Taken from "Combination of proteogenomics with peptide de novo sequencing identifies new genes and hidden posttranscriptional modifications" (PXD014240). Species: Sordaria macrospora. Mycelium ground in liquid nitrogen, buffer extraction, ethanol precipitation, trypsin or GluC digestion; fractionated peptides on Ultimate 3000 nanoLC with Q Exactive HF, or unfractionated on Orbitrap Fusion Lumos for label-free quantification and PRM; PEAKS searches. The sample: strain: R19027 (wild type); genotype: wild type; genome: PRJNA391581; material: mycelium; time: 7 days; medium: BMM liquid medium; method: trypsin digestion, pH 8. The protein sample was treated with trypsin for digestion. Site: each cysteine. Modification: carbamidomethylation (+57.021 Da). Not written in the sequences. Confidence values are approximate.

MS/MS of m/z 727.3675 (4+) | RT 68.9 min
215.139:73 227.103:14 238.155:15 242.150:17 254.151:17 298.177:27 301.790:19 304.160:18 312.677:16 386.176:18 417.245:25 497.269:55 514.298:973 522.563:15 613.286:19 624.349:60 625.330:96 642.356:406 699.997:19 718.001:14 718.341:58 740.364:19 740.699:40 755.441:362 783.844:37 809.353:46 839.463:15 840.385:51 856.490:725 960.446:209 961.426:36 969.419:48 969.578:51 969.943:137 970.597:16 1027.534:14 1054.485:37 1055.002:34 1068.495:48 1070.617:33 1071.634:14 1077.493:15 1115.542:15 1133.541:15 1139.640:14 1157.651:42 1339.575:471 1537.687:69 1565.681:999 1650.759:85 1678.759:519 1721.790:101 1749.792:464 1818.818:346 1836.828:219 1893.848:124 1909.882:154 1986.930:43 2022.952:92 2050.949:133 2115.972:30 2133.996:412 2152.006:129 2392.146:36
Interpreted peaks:
- b13, 1565.681
- y4, 514.298
- y7, 856.490
- b14, 1678.759
- b11, 1339.575
- b15, 1749.792
- b19-H2O, 2133.996
- y5, 642.356
- y6, 755.441
- b16-H2O, 1818.818
- b16, 1836.828
- b17-H2O 2+, 960.446
- b18, 2050.949
- b19, 2152.006
- a15, 1721.790
- y5-NH3, 625.330
- a18, 2022.952
- a14, 1650.759
- int(TL), 215.139
- a13, 1537.687
- y5-H2O, 624.349
- y4-NH3, 497.269
- y8, 969.578
- b7, 809.353
- y10, 1157.651
- y9, 1070.617
- y3, 417.245
- b4, 386.176
- y2, 304.160
- int(LQ), 242.150
- y5-H2O 2+, 312.677
- y7-NH3, 839.463
- b13 3+, 522.563
- int(PE), 227.103
- b19 3+, 718.001
- y10-H2O, 1139.640
Best match: GGRDFFEVCRDPEIASTLTLQPIER (confidence 99%)
Mass error: +0.6 ppm; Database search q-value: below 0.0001; From protein: Uroporphyrinogen decarboxylase (SMACR_04821, A0A8S8ZYJ6); Species: Sordaria macrospora; Neutral mass: 2905.441 Da; Residues whose order the peaks leave open: G1-D4, F5-E7, V8-D11, P12-E13, E24-R25